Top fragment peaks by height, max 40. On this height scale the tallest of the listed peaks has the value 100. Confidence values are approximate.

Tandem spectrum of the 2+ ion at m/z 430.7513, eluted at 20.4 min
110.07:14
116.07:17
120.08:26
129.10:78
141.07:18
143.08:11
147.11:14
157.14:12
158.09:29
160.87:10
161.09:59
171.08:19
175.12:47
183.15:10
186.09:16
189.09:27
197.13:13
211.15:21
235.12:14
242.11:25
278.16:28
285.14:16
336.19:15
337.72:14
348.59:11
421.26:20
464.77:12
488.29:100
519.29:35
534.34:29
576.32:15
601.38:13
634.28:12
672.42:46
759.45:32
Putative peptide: TSALPLMK (secure, 99%)
PTMs: none
Explained intensity: 54%
Bond coverage: 6 of 7
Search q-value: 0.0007
From protein: Bacterial extracellular solute-binding protein (DEACI_4041, A0A8S0W5J7)
Location: 363-370
Organism: Acididesulfobacillus acetoxydans
Observed mass: 859.488 Da
Order not fixed by the main ion series: P5-L6
Interpreted peaks: y1 at 147.11, y2 at 278.16, y4 at 488.29, y5 at 601.38, y6 at 672.42, y7 at 759.45, b2 at 189.09, y1-H2O at 129.10, b2-H2O at 171.08, b3-H2O at 242.11, a2 at 161.09, int(LP-CO) at 183.15, int(LP) at 211.15

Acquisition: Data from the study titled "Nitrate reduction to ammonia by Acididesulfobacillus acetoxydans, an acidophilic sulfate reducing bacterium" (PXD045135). This sample is of Acididesulfobacillus acetoxydans origin. Recorded for this sample: strain: DSM 29876; material: cells; medium: anoxic basal medium with glycerol and yeast extract; time: mid-exponential phase; treatment: sulfate as electron acceptor (20 mM sulfate). The peptides result from digestion with trypsin. MS2 spectra: HCD, acquired on Orbitrap Exploris 480.